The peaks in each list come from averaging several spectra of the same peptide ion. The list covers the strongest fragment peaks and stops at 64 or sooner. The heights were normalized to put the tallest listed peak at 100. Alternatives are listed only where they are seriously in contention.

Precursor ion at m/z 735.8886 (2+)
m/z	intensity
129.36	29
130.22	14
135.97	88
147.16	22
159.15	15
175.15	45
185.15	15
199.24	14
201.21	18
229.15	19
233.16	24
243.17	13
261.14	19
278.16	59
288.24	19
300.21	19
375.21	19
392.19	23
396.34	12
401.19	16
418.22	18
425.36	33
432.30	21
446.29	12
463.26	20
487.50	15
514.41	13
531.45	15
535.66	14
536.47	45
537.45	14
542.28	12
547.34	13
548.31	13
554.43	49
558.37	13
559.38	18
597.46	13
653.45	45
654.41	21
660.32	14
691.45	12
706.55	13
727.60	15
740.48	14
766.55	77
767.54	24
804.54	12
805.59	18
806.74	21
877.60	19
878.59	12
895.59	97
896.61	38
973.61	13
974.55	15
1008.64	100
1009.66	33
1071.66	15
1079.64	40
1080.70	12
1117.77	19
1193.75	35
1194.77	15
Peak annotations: 175.15 y1 +R, 288.24 y2 +L, 425.36 y3 +H, 554.43 y4 +E, 653.45 y5 +V, 766.55 y6 +L, 895.59 y7 +E, 1008.64 y8 +L, 1079.64 y9 +A, 1193.75 y10 +N, 597.46 y10++, 278.16 b2 +YN, 392.19 b3 +N, 463.26 b4 +A, 877.60 y7-H2O, 261.14 b2-NH3, 375.21 b3-NH3, 446.29 b4-NH3, 558.37 b5-H2O, 559.38 b5-NH3, 654.41 y5 iso1, 767.54 y6 iso1, 878.59 y7-H2O iso1, 896.61 y7 iso1, 1009.66 y8 iso1, 1080.70 y9 iso1, 1194.77 y10 iso1
Peptide: YNNALELVEHLR
Certainty: 99%
Modified residues: none | Calculated monoisotopic mass: 1469.7627 Da | Order not shown by the fragments: Y1-N2

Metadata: Source species: Zea mays. Fragmentation technique: HCD. Fragment m/z values are accurate only to about 0.5.